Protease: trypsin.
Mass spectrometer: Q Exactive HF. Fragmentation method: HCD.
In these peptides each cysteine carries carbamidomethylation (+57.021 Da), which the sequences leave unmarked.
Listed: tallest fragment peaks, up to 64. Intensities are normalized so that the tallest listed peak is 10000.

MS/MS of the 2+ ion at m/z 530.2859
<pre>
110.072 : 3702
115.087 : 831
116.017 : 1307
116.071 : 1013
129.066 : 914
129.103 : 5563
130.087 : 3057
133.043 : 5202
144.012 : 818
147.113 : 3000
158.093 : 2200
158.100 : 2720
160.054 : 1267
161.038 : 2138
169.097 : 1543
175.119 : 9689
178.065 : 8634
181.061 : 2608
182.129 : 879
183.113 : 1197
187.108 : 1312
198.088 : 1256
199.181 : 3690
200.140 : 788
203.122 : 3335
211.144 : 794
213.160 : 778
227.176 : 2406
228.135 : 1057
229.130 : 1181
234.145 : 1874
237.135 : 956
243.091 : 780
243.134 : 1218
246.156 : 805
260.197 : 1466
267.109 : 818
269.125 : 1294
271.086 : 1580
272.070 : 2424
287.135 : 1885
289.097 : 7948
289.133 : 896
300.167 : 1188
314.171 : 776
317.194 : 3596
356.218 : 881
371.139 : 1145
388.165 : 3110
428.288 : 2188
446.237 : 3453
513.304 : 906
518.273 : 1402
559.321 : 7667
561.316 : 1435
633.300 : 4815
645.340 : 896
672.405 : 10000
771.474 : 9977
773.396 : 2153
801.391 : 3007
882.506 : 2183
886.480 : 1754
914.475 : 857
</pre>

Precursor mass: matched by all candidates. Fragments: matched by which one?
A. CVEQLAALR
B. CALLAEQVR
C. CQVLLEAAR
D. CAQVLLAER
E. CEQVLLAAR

Choice C, CQVLLEAAR.

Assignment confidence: high
Peaks accounted for:
ion	m/z
a(1)	133.043
y(1)-NH3	158.093
y(1)	175.119
internal LL-CO	199.181
internal QV-CO	200.140
internal VL	213.160
internal LL	227.176
internal QV	228.135
y(2)-NH3	229.130
internal LE	243.134
y(2)	246.156
b(2)-H2O	271.086
b(2)-NH3	272.070
b(2)	289.097
y(3)-NH3	300.167
internal LEA	314.171
y(3)	317.194
internal LLE	356.218
b(3)-NH3	371.139
b(3)	388.165
y(4)	446.237
y(5)	559.321
y(6)	672.405
y(7)	771.474
y(8)-NH3	882.506